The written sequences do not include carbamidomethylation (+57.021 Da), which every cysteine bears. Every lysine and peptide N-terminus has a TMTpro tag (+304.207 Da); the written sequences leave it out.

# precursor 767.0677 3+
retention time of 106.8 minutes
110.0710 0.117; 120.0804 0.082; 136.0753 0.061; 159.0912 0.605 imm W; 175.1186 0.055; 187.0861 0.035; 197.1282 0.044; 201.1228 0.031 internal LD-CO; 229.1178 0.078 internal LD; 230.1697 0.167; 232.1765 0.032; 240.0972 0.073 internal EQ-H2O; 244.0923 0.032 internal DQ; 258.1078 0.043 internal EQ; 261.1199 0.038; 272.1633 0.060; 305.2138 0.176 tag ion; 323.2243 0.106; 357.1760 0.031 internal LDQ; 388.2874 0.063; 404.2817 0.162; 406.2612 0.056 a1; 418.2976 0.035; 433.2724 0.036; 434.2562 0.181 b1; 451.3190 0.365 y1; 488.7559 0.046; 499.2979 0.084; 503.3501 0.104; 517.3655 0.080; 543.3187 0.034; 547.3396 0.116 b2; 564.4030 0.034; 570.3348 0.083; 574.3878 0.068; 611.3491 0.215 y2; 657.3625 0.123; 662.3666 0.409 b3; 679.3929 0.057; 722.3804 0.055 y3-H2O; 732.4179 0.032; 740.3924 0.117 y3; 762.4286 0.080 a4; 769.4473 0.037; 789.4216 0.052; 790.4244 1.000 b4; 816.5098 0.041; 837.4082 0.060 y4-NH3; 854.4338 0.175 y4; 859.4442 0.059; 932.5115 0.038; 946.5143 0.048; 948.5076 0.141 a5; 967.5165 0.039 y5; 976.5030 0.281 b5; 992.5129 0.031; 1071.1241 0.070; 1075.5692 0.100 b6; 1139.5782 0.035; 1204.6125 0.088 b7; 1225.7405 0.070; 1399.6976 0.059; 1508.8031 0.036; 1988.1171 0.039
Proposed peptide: ELDQWVEQLNECK
How sure: 0.99
Molecular formula: C88[13C]14H161N21[15N]4O32S | Monoisotopic mass: 2298.1811 Da | Mass error: +0.1 ppm | Bonds covered: 12 of 12 | Order not shown by the fragments: none

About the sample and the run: The sample was taken from Mus musculus. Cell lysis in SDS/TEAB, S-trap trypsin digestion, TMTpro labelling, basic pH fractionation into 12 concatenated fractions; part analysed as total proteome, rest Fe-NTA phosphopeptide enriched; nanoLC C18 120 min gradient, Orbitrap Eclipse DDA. Sample details: material: chondrocytes; extract: total protein (unenriched); fraction: 11. Digested with trypsin.